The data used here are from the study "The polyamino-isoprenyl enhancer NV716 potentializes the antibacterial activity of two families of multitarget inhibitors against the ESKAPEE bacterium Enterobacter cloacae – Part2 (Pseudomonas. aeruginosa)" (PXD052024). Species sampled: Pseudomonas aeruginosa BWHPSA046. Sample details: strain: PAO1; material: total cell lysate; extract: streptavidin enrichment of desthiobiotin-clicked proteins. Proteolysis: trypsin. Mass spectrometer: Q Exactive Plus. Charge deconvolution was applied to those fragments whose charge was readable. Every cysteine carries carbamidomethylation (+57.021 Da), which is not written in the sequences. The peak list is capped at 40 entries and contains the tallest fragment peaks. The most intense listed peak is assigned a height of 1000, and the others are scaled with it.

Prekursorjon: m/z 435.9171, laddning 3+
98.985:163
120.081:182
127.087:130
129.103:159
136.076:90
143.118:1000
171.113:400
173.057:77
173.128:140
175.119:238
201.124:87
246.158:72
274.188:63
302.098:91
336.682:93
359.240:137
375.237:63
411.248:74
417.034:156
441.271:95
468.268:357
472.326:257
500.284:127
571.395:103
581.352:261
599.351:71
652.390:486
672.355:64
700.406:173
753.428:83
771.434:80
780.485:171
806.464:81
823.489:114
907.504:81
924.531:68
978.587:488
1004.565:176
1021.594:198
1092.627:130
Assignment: GLNPTK[Carbamyl]AIGHVR (75%); alternatively [Carbamyl]-GLNPTKAIGHVR (5%)
Positional isomers that this scan does not fully resolve.
Observed mass: 1304.729 Da
Fragment annotation under the best match:
143.118 a2
171.113 b2
175.119 y1
274.188 y2
411.248 y3
468.268 y4
581.352 y5
652.390 y6
806.464 y7-NH3
823.489 y7
907.504 y8-NH3
924.531 y8
1004.565 y9-NH3
1021.594 y9